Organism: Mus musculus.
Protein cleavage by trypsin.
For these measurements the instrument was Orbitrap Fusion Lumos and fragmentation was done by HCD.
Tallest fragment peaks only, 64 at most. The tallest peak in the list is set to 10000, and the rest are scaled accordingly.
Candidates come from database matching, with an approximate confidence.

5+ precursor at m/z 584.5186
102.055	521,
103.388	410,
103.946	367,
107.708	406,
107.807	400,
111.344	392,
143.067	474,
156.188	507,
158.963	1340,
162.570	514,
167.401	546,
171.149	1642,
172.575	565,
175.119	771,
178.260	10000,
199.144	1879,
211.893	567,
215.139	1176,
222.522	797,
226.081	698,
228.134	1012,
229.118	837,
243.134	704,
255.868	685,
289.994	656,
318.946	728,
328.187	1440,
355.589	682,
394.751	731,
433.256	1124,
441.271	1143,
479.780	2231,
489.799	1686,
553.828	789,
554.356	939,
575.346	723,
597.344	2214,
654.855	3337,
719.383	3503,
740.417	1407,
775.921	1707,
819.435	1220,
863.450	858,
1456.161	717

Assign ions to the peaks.
719.383 is y9(2+) | 654.855 is y8(2+) | 597.344 is y7(2+) | 199.144 is b2 | 775.921 is y10(2+) | 489.799 is y5(2+) | 171.149 is a2 | 328.187 is b3 | 740.417 is b7 | 819.435 is y11(2+) | 215.139 is EL-28 internal | 441.271 is b4 | 433.256 is y4(2+) | 228.134 is VQ internal | 554.356 is b5 | 229.118 is VE internal | 553.828 is y6(2+) | 175.119 is y1 | 243.134 is EL internal | 102.055 is immonium E

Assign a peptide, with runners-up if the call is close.
VVELLADIVQNSSLEDSQIEK[+304.2071]ER
Probability: 99%
Alternative assignments: none in contention

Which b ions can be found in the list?
b2, b3, b4, b5 and b7.

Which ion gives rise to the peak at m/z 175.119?
mz=175.119; ion=y1; description=the last residue (R), charge 1+

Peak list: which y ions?
y1, y4, y5, y6, y7, y8, y9, y10 and y11.